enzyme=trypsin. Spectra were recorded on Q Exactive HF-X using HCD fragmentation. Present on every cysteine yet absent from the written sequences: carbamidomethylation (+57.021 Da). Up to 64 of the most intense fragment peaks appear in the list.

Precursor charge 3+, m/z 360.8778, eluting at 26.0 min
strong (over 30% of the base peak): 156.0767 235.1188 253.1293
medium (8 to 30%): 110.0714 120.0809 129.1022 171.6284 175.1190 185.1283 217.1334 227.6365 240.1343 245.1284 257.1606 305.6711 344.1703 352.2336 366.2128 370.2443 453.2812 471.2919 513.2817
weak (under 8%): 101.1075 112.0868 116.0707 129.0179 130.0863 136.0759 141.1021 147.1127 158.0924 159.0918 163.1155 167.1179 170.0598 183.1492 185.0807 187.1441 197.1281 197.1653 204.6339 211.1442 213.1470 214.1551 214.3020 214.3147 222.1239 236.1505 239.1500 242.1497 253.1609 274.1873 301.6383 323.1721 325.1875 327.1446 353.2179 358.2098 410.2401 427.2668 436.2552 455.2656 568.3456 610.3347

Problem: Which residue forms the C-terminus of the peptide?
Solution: Histidine (H).

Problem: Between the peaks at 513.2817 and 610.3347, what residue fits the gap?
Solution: The two peaks differ by 97.0530; this matches proline (P), residue mass 97.0528.

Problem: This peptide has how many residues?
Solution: Number of residues: 9.

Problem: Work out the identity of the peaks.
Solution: 156.0767 [y1+ +H], 253.1293 [y2+ +P], 366.2128 [y3+ +L], 513.2817 [y4+ +F], 610.3347 [y5+ +P], 305.6711 [y5++], 257.1606 [b2+ +KQ], 370.2443 [b3+ +I], 471.2919 [b4+ +T], 236.1505 [b4++], 568.3456 [b5+ +P], 358.2098 [b6++ +F], 235.1188 [y2-H2O+], 239.1500 [b2-H2O+], 240.1343 [b2-NH3+], 120.0809 [b2-H2O++], 352.2336 [b3-H2O+], 353.2179 [b3-NH3+], 453.2812 [b4-H2O+], 227.6365 [b4-NH3++], 101.1075 [a1+], 183.1492 [internal LP-CO], 211.1442 [internal LP], 214.1551 [internal QI-CO], 217.1334 [internal PF-CO], 242.1497 [internal QI], 245.1284 [internal PF], 455.2656 [internal PFLP], 110.0714 [imm. H]

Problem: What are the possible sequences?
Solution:
1. KQITPFLPH, firm

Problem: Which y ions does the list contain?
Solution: y1, y2, y3, y4 and y5.

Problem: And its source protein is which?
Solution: Fetuin-B (hrg.L, A0A1L8G9Z5), residues 444 to 452.